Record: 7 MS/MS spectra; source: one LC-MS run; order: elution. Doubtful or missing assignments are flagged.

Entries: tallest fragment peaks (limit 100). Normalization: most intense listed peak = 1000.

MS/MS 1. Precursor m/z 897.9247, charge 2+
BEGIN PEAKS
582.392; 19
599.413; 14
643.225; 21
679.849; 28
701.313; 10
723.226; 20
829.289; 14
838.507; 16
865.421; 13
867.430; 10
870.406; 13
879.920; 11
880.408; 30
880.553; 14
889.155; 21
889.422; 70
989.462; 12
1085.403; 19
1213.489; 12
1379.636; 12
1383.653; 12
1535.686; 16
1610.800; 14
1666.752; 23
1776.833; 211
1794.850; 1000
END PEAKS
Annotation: b5 at 582.392 | y5 at 643.225 | y7 at 829.289 | b7 at 838.507 | p-NH3^2+ at 889.422 | y9 at 1085.403 | y14 at 1666.752 | p at 1794.850
Best candidate: KIQVLQQQADDAEER, carrying an aluminium ion in place of three protons (+23.958 Da) at an undetermined site - low

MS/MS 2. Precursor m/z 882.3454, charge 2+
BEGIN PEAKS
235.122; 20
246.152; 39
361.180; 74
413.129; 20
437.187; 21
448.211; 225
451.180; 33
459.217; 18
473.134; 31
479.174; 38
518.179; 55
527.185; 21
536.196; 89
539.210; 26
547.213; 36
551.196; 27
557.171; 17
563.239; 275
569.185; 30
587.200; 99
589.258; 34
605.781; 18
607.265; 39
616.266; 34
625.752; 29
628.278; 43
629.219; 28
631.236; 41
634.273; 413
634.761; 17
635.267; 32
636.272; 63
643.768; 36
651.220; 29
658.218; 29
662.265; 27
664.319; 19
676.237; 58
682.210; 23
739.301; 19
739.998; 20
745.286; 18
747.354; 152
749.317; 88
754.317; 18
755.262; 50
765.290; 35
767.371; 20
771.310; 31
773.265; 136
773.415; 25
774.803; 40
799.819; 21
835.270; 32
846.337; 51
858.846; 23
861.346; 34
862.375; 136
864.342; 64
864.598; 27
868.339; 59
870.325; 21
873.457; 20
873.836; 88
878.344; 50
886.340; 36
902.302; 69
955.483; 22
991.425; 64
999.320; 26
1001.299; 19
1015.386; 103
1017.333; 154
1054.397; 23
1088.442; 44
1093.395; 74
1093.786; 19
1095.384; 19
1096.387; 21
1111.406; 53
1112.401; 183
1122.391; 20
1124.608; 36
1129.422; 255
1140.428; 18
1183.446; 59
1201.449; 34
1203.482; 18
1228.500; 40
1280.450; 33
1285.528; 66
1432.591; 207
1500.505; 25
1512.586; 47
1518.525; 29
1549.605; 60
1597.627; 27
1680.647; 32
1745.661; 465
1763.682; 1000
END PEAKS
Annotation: y2 at 246.152 | y3 at 361.180 | y4 at 448.211 | a4 at 451.180 | b4 at 479.174 | b5-H2O at 518.179 | b5 at 536.196 | y5 at 563.239 | a6 at 607.265 | y6-H2O at 616.266 | y6 at 634.273 | b6 at 635.267 | y7 at 747.354 | b7 at 749.317 | y14-H2O^2+ at 765.290 | y8 at 862.375 | p-NH3^2+ at 873.836 | b8 at 902.302 | b9-H2O at 999.320 | y9 at 1015.386 | b9 at 1017.333 | y10-H2O at 1111.406 | b10-H2O at 1112.401 | y10 at 1129.422 | b11-H2O at 1183.446 | b11 at 1201.449 | y11 at 1228.500 | y12 at 1285.528 | y13 at 1432.591 | b14-H2O at 1500.505 | b14 at 1518.525 | p at 1763.682
Best candidate: SEDFGVNEDLADSDAR and an aluminium ion in place of three protons (+23.958 Da), position not fixed by the fragments - high
Taxon: Homo sapiens

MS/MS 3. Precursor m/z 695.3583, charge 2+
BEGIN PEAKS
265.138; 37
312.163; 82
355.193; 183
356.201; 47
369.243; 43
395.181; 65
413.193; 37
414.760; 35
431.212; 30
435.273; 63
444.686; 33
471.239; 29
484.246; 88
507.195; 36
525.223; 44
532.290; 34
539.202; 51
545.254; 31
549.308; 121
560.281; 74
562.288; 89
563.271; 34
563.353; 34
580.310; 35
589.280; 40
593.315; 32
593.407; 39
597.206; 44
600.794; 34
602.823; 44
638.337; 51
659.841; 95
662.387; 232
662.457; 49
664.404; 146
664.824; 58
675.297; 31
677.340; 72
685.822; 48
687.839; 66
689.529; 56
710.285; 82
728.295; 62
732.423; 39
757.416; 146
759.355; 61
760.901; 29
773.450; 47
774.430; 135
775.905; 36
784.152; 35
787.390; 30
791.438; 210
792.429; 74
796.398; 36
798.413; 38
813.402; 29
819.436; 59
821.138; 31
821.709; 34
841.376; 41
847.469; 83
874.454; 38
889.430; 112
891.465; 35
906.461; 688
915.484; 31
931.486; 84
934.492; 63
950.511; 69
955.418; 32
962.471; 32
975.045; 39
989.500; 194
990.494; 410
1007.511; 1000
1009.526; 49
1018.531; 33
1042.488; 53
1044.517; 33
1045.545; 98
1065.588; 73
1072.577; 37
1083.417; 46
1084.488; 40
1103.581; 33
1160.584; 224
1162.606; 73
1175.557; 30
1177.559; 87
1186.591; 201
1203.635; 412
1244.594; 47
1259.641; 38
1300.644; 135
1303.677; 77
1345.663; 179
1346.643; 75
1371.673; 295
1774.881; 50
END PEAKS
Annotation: y3 at 435.273 | b5 at 484.246 | y4-NH3 at 532.290 | y4 at 549.308 | y10-H2O^2+ at 593.315 | y11^2+ at 659.841 | y5 at 662.387 | b7-H2O at 710.285 | y6 at 791.438 | y7-NH3 at 889.430 | y7 at 906.461 | b9 at 955.418 | y8-H2O at 989.500 | y8-NH3 at 990.494 | y8 at 1007.511 | b10-H2O at 1084.488 | y9-NH3 at 1103.581 | y10-NH3 at 1186.591 | y10 at 1203.635 | y11-H2O at 1300.644
Best candidate: ADT(-18.01)LTDEINFLR - moderate; or AD(-18.01)TLTDEINFLR - very low
These differ only in where the modification sits.

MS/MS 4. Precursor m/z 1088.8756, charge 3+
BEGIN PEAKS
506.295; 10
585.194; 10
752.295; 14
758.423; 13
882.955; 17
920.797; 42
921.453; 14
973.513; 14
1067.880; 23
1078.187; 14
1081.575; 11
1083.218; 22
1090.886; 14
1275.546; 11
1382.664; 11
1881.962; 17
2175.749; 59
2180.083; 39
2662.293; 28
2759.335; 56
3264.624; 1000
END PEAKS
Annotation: b4 at 506.295 | p-NH3^3+ at 1083.218 | y26 at 2662.293 | y27 at 2759.335 | p at 3264.624
Best candidate: KYTLPP(+15.99)GVDPTQVSSSLSPEGTLTVEAPMPK with a sodium ion in place of a proton (+21.982 Da) (unlocalised) - very low; or KYTLPPGVDPTQVSSSLSPEGTLTVEAPM(+15.99)PK with a sodium ion in place of a proton (+21.982 Da) (unlocalised) - very low
These differ only in where the modification sits.

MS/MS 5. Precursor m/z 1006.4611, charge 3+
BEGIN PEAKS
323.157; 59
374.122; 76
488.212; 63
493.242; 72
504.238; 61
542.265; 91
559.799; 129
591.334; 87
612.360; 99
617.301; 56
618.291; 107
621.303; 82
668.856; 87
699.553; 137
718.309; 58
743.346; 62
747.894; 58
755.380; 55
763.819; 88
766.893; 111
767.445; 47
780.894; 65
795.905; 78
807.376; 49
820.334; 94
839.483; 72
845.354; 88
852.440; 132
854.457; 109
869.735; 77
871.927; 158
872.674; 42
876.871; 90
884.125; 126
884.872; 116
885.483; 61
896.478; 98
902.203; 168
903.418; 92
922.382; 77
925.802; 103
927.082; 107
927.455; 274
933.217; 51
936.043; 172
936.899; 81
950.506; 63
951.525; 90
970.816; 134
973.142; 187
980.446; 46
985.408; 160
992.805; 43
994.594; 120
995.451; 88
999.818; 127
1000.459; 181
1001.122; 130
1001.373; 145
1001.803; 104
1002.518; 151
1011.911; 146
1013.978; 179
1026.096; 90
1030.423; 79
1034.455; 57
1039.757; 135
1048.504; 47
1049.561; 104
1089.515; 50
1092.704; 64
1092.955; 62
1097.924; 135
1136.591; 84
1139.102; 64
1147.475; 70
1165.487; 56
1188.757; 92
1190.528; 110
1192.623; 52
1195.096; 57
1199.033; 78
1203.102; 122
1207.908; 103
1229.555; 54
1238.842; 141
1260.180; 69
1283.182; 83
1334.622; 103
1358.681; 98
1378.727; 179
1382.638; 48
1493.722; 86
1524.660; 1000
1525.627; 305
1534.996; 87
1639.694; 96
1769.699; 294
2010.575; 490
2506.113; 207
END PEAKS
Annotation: int(PFDQ) at 488.212 | y3 at 493.242 | b10-H2O^2+ at 559.799 | y5 at 621.303 | b14^2+ at 795.905 | y6 at 807.376 | y13^2+ at 820.334 | y14^2+ at 884.872 | b8 at 950.506 | p-H2O^3+ at 1000.459 | y17^2+ at 1034.455 | b18^2+ at 1048.504 | b9 at 1049.561 | b10 at 1136.591 | y9-H2O at 1147.475 | y9 at 1165.487 | b20-NH3^2+ at 1190.528 | b20^2+ at 1199.033 | b12 at 1378.727 | y12 at 1524.660 | y13 at 1639.694
Best candidate: SFIKDYPVVSIEDPFDQDDWGAW(+31.99)QK - high
Explained intensity: 25%; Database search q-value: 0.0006; Taxon: Homo sapiens

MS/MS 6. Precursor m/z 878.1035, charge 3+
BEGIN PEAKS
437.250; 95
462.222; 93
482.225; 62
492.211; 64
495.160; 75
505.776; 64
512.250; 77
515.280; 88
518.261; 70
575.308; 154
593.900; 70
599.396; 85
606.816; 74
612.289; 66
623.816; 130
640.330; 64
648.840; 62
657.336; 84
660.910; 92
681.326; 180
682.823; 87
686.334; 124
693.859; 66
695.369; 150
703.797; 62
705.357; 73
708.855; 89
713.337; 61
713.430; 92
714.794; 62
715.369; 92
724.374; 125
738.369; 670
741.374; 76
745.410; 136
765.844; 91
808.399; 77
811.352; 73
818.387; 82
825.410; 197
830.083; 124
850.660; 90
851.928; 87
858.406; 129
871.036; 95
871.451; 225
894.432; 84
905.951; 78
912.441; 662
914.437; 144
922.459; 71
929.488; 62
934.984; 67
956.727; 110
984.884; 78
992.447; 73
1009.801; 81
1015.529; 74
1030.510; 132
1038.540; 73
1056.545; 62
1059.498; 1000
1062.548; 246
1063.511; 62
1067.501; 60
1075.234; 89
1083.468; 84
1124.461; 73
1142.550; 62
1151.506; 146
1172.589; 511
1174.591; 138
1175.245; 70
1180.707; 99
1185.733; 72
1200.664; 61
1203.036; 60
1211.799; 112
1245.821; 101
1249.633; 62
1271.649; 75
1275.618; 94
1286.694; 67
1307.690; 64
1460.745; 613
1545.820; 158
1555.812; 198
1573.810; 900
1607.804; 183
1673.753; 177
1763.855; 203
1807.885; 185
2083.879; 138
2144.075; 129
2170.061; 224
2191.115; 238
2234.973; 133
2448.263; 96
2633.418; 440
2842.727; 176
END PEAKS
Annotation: y4 at 462.222 | y5 at 575.308 | b11^2+ at 623.816 | b12^2+ at 681.326 | y12^2+ at 693.859 | y6 at 738.369 | y7 at 825.410 | b15-H2O^2+ at 851.928 | y8-H2O at 894.432 | y8 at 912.441 | y16-H2O^2+ at 922.459 | b10-H2O at 1038.540 | b10 at 1056.545 | y9 at 1059.498 | y10 at 1172.589 | y11 at 1271.649 | b13 at 1460.745 | b14-H2O at 1555.812 | b14 at 1573.810 | b16 at 1807.885
Best candidate: GQFQGRPVSVW(+3.99)DVLFSSYLSEAR - low

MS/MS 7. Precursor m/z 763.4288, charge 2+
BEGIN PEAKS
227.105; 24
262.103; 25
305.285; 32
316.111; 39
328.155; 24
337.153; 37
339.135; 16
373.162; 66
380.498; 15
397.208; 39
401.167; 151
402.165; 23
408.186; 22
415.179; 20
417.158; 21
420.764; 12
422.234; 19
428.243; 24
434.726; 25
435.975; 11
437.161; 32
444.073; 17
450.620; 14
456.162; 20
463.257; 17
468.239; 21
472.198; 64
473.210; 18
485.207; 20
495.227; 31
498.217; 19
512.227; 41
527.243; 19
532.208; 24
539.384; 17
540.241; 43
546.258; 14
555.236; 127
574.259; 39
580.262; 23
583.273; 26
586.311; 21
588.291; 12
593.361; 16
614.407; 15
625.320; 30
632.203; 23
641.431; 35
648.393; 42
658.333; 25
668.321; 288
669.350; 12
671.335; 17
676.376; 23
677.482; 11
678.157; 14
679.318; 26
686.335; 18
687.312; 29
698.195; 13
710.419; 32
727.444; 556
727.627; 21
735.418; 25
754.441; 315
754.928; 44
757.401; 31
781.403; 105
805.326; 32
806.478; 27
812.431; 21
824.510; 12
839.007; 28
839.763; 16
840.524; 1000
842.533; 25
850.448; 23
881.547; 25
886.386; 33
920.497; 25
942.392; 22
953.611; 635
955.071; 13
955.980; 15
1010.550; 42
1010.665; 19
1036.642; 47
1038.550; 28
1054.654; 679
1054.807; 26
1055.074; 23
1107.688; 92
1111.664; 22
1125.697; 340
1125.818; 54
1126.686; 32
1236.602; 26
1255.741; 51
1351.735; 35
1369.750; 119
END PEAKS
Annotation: int(DEA) at 316.111 | b4 at 401.167 | int(VDEA) at 415.179 | int(DEAT) at 417.158 | y7^2+ at 420.764 | b5 at 472.198 | b6-H2O at 555.236 | a7 at 658.333 | b7-H2O at 668.321 | b13^2+ at 676.376 | b7 at 686.335 | y6-NH3 at 710.419 | y6 at 727.444 | p-H2O^2+ at 754.441 | p-NH3^2+ at 754.928 | b8-H2O at 781.403 | y7 at 840.524 | y8 at 953.611 | y9-H2O at 1036.642 | y9 at 1054.654 | y10-H2O at 1107.688 | y10 at 1125.697 | b13 at 1351.735 | y12 at 1369.750
Best candidate: GVDEATIIDILT(-18.01)KR - low; or GVDEATIID(-18.01)ILTKR - very low
These differ only in where the modification sits.

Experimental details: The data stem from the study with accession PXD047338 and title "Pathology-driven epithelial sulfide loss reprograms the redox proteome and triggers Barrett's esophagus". The origin of the sample is Homo sapiens. Experimental condition: material: esophageal biopsy. Protein cleavage by trypsin. Source instrument: timsTOF Pro 2.